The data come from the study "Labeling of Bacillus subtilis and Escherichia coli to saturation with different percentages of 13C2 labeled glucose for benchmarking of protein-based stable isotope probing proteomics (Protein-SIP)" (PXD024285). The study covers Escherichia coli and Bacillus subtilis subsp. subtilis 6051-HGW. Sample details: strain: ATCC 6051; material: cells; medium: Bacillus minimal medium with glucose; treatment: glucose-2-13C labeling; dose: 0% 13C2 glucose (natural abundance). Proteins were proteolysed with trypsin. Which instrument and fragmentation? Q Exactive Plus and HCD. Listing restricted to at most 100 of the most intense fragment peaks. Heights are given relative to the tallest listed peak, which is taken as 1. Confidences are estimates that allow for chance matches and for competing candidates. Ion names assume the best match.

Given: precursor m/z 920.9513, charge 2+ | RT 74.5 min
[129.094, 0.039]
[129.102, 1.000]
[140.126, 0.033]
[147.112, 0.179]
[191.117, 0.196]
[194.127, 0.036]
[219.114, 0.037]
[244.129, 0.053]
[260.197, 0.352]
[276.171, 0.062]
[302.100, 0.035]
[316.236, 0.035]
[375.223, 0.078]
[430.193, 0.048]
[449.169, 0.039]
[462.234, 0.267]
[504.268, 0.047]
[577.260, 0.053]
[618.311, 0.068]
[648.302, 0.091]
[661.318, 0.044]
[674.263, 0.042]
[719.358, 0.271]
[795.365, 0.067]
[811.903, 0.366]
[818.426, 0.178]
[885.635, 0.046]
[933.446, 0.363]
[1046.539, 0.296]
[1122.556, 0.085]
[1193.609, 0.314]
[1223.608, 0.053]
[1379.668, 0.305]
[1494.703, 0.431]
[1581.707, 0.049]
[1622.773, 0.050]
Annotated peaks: y1 147.112, y2 260.197, y3 375.223, y4 504.268, y5 618.311, y6 719.358, y7 818.426, y8 933.446, y9 1046.539, y10 1193.609, y12 1379.668, y13 1494.703, y14 1622.773, y14^2 811.903, b2 219.114, b4 462.234, b6 648.302, b7 795.365, b10 1122.556, b11 1223.608, b14 1581.707, y1-H2O 129.102, a2 191.117, int(KN(deam)) 244.129, int(FK) 276.171, int(N(deam)GE) 302.100, int(KN(deam)GE) 430.193, int(N(deam)GEF) 449.169
Ranking:
#1 AFKN(deam)GEFIDVTNEDLK - 99%
Elemental formula: C82H125N19O29
Intensity explained: 94%
Bond coverage: 13 of 15
Taxon: Bacillus subtilis
Observed mass: 1839.888 Da
Stretches of unproven order: A1-F2, G5-E6